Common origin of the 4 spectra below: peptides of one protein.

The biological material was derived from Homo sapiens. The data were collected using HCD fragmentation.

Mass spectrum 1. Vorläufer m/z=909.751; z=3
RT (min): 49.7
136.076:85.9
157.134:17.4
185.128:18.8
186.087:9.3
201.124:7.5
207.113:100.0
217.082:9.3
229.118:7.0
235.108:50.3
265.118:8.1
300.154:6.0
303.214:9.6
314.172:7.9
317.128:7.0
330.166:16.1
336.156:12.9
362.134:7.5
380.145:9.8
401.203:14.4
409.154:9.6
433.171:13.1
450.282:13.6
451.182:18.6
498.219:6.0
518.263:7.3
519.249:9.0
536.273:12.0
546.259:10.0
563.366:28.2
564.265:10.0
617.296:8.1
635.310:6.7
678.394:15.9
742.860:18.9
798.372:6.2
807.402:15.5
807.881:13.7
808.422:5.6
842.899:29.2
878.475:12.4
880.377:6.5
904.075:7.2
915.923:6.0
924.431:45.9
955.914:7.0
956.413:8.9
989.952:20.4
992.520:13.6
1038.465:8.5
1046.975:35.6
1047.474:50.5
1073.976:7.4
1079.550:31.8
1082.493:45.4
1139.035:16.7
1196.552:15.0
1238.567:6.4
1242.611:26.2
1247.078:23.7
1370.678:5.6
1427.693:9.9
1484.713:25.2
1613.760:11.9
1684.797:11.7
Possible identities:
- AYTDLANMYAEGGQYSNAEDIFRK 99%
Peak assignments: {"207.11": "a2", "136.08": "Imm-Y", "1047.47": "y18(2+) M+1", "235.11": "b2", "924.43": "y16(2+)", "1082.49": "y19(2+)", "1046.98": "y18(2+)", "1079.55": "y9", "842.90": "y15(2+)", "563.37": "y4", "1242.61": "y10", "1484.71": "y13", "1247.08": "y22(2+)", "989.95": "y17(2+)", "742.86": "y13(2+)", "185.13": "LA internal", "451.18": "b4", "157.13": "LA-28 internal", "1139.04": "y20(2+)", "330.17": "TDL internal", "678.39": "y5", "1196.55": "y21(2+)", "401.20": "TDLA internal", "992.52": "y8", "450.28": "y3", "433.17": "b4-18", "336.16": "b3", "878.48": "y7", "536.27": "a5", "1613.76": "y14", "1684.80": "y15", "564.27": "b5", "546.26": "b5-18", "1427.69": "y12", "380.15": "YTD internal", "409.15": "NMY internal", "303.21": "y2", "186.09": "AN internal", "217.08": "TD internal", "1038.47": "y18-17(2+)", "617.30": "b6-18", "265.12": "YT internal", "362.13": "YTD-18 internal", "201.12": "DL-28 internal", "1073.98": "y19-17(2+)", "904.08": "precursor-17(3+)", "317.13": "ANM internal", "229.12": "DL internal", "635.31": "b6", "1238.57": "y22-17(2+)", "798.37": "y14-18(2+)", "915.92": "y16-17(2+)", "300.15": "DLA internal", "1370.68": "y11"}

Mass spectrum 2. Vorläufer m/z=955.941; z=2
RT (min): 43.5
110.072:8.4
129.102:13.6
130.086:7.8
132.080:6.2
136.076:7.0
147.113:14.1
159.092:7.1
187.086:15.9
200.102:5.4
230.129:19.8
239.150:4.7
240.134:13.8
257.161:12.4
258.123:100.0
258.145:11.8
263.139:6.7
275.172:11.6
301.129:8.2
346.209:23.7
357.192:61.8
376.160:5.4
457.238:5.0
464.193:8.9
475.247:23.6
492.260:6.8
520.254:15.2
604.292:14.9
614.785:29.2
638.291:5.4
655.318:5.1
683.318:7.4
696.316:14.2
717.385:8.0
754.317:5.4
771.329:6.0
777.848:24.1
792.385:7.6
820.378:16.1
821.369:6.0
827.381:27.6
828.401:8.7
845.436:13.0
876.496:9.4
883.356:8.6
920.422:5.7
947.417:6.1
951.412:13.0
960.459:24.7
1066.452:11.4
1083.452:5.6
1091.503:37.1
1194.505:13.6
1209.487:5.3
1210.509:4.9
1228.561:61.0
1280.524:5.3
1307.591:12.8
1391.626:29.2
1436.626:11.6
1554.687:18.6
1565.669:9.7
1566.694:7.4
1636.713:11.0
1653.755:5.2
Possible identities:
- AWVYYHMDQLEEAQK 99%
Peak assignments: {"258.12": "b2", "357.19": "b3", "1228.56": "y10", "1091.50": "y9", "614.79": "y10(2+)", "1391.63": "y11", "827.38": "y13(2+)", "960.46": "y8", "777.85": "y12(2+)", "346.21": "y3", "475.25": "y4", "230.13": "a2", "1554.69": "y12", "820.38": "b6", "520.25": "b4", "604.29": "y5", "696.32": "y11(2+)", "147.11": "y1", "129.10": "y1-18", "1194.51": "b9", "951.41": "b7", "845.44": "y7", "1307.59": "b10", "257.16": "y2-18", "258.15": "y2-17", "1436.63": "b11", "275.17": "y2", "1066.45": "b8", "1636.71": "b13", "1565.67": "b12", "464.19": "YYH internal", "828.40": "y7-17", "110.07": "Imm-H", "301.13": "YH internal", "717.39": "y6", "130.09": "y1-17", "792.39": "a6", "683.32": "b5", "159.09": "Imm-W", "136.08": "Imm-Y", "492.26": "a4", "263.14": "VY internal", "947.42": "precursor-17(2+)", "920.42": "y14(2+)", "200.10": "AQ internal", "1653.76": "y13", "457.24": "y4-18"}

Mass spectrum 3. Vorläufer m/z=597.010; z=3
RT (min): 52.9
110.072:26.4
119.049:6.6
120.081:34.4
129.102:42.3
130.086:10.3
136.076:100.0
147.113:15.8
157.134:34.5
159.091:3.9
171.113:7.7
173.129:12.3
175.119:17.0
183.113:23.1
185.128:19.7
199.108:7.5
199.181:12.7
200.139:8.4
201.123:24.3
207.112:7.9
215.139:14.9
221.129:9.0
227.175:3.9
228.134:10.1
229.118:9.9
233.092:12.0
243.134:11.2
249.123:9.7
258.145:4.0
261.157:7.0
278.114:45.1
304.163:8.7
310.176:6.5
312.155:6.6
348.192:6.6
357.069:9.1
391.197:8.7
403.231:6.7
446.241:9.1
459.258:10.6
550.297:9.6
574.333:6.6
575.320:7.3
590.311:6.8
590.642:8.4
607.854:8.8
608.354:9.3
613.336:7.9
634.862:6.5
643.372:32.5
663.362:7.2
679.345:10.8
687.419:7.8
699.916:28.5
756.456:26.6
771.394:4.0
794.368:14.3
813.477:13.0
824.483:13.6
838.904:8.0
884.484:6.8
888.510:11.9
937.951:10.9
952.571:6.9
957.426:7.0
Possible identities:
- YNLLAYVKHLKGQNK 99%
Peak assignments: {"136.08": "Imm-Y", "278.11": "b2", "129.10": "y1-18", "157.13": "LA-28 internal", "643.37": "y11(2+)", "699.92": "y12(2+)", "756.46": "y13(2+)", "110.07": "Imm-H", "185.13": "LA internal", "147.11": "y1", "824.48": "y7", "813.48": "y14(2+)", "199.18": "LL-28 internal", "130.09": "y1-17", "228.13": "NL internal", "608.35": "b10(2+)", "446.24": "y4", "607.85": "y10(2+)", "391.20": "b3", "200.14": "NL-28 internal", "687.42": "y6", "575.32": "b5", "261.16": "y2", "952.57": "y8", "574.33": "y5", "348.19": "LAY internal", "634.86": "y11-17(2+)", "227.18": "LL internal"}

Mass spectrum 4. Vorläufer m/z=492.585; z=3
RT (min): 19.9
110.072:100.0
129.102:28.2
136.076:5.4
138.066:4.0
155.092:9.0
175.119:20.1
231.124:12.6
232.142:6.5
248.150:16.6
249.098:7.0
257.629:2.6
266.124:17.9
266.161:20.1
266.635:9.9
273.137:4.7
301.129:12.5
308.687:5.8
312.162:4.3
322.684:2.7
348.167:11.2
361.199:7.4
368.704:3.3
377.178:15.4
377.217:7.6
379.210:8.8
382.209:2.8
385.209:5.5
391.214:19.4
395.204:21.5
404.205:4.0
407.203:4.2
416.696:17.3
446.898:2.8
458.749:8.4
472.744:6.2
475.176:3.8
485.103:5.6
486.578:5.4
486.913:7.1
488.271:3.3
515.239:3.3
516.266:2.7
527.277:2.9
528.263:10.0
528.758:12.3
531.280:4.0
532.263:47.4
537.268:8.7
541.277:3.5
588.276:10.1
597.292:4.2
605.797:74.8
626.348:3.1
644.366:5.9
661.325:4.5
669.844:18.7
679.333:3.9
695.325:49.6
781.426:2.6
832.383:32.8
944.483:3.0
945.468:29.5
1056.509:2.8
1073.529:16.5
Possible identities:
- HKHQIHYHYGR 99%
Peak assignments: {"110.07": "Imm-H", "605.80": "y9(2+)", "695.33": "y5", "532.26": "y4", "832.38": "y6", "945.47": "y7", "395.20": "y3", "175.12": "y1", "266.16": "b2", "391.21": "b6(2+)", "669.84": "y10(2+)", "266.12": "HQ internal", "416.70": "y6(2+)", "248.15": "b2-18", "1073.53": "y8", "301.13": "HY internal", "528.76": "y8-17(2+)", "348.17": "y5(2+)", "266.64": "y4(2+)", "379.21": "HQI internal", "537.27": "y8(2+)", "486.91": "precursor-17(3+)", "232.14": "y2", "472.74": "b7(2+)", "644.37": "b5", "385.21": "b3-18", "136.08": "Imm-Y", "486.58": "precursor-18(3+)", "273.14": "HY-28 internal", "661.33": "y10-17(2+)", "531.28": "b4", "541.28": "b8(2+)", "515.24": "y4-17", "626.35": "b5-18", "944.48": "b7", "1056.51": "y8-17", "446.90": "y10(3+)", "382.21": "b6-18(2+)", "516.27": "HQIH internal", "322.68": "b5(2+)", "781.43": "b6", "257.63": "b4-17(2+)"}

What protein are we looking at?
Interferon-induced protein with tetratricopeptide repeats 5 (IFIT5, Q13325).

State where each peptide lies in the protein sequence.
YNLLAYVKHLKGQNK (54-68), AWVYYHMDQLEEAQK (101-115), AYTDLANMYAEGGQYSNAEDIFRK (340-363), HKHQIHYHYGR (374-384).

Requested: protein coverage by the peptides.
Out of 482 residues, 65; that is 13%.